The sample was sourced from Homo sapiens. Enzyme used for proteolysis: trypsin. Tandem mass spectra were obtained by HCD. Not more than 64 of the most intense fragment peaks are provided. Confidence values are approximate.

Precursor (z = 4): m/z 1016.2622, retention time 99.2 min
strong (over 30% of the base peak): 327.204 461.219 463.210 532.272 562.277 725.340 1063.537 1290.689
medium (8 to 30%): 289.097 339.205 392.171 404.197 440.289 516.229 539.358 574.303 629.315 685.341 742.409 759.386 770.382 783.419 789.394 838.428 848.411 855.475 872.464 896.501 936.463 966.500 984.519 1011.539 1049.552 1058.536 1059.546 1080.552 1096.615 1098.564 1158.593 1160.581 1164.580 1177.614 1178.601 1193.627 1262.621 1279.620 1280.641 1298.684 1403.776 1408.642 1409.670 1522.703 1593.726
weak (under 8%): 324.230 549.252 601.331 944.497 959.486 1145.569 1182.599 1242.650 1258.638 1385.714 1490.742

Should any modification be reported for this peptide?
Yes. Mods: carbamidomethylation on C17 and carbamidomethylation on C34.

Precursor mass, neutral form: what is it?
From (m/z − 1.00728) × 4 we get 4061.020 Da.

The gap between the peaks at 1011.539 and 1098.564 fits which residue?
Spacing 87.025 -> serine (S), residue mass 87.032.

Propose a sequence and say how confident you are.
NLVLVDELDSLSPILFC(cam)QIADLANEDTPQLYVAC(cam)GR (confident)

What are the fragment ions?
internal-C(cam)Q 289.10, internal-PIL 324.23, b(3)+ 327.20, internal-PQL 339.21, y(3)+ 392.17, b(4)+ 440.29, y(4)+ 463.21, y(9)++ 532.27, b(5)+ 539.36, internal-LFC(cam)Q 549.25, y(5)+ 562.28, internal-PQLYV 601.33, y(6)+ 725.34, internal-PILFC(cam)Q 759.39, b(7)+ 783.42, y(7)+ 838.43, b(8)+ 896.50, y(34)++++ 959.49, y(8)+ 966.50, b(9)+ 1011.54, y(9)+ 1063.54, b(10)-H2O+ 1080.55, b(10)+ 1098.56, y(10)+ 1164.58, b(11)-H2O+ 1193.63, y(11)+ 1279.62, b(12)+ 1298.68, y(12)+ 1408.64, y(13)+ 1522.70, y(14)+ 1593.73
Apparently also in the isolation window: DVTEALILQLFSQIGPC(cam)K, 2+, precursor 1016.55. Ions: y(3)+ 404.20, y(4)+ 461.22, b(5)+ 516.23, y(5)+ 574.30, b(6)+ 629.32, y(7)+ 789.39, y(8)+ 936.46, y(9)+ 1049.55, y(11)+ 1290.69, y(12)+ 1403.78